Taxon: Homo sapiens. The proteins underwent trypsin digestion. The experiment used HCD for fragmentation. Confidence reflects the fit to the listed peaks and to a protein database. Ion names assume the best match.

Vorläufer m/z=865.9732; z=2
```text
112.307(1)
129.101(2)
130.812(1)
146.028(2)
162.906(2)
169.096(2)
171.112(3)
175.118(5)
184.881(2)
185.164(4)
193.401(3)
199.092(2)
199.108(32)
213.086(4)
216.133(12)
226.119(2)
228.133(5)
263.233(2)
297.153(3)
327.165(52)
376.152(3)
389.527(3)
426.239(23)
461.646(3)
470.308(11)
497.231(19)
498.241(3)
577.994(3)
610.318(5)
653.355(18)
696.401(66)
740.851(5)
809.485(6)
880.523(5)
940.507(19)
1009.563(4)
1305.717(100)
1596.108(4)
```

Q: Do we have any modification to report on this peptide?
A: Yes, this peptide carries acetylation on the N-terminus.

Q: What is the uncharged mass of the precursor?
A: 1729.932 Da [(m/z − 1.00728) × 2].

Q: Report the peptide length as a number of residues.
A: A total of 17 residues.

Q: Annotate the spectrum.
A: 169.096 (internal-PA); 171.112 (a2); 175.118 (y1); 199.108 (b2); 226.119 (internal-PAG); 228.133 (internal-VQ); 297.153 (internal-PAGA); 327.165 (b3); 470.308 (y4); 497.231 (internal-PAGAEA); 653.355 (y13++); 696.401 (y6); 809.485 (y7); 880.523 (y8); 1009.563 (y9); 1305.717 (y13)

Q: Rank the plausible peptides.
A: [Acetyl]-GVQVPAGAEAIPEPVVR, probability 99%

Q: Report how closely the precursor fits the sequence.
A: That is an error of -2.6 ppm, since the calculated m/z is 865.9754.

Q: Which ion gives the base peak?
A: m/z 1305.717 corresponds to y13, i.e. the last 13 residues (PAGAEAIPEPVVR), charge 1+.